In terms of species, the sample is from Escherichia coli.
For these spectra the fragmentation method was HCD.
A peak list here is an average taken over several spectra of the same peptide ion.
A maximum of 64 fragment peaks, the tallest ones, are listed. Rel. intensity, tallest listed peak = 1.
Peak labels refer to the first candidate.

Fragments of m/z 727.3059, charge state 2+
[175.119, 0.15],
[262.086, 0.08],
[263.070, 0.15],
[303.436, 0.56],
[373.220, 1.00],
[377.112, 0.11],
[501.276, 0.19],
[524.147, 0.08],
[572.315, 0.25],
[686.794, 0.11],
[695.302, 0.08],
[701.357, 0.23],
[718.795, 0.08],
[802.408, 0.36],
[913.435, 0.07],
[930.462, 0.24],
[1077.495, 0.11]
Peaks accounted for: 175.119 = y1 +R | 373.220 = y3 +PT | 501.276 = y4 +Q | 572.315 = y5 +A | 701.357 = y6 +E | 802.408 = y7 +T | 930.462 = y8 +Q | 1077.495 = y9 +M(ox) | 263.070 = b2 +M(ox)D | 377.112 = b3 +N | 524.147 = b4 +M(ox) | 913.435 = y8-NH3 | 695.302 = prec-CH4SO^2 | 718.795 = prec-NH3^2 | 262.086 = int NM(ox)
Match: M(ox)DNM(ox)QTEAQPTR
P(correct): 99%
Next best: nothing close
PTMs: oxidation on M1 and oxidation on M4 | Elemental formula: C55H92N18O24S2 | Matched intensity: 83% | Bonds covered: 9 of 11 | Source protein: HTH-type transcriptional regulator UidR (uidR, P0ACT6) | Location: 2-13 | Species: Escherichia coli | Residues the ladder does not order: M1-D2, P10-T11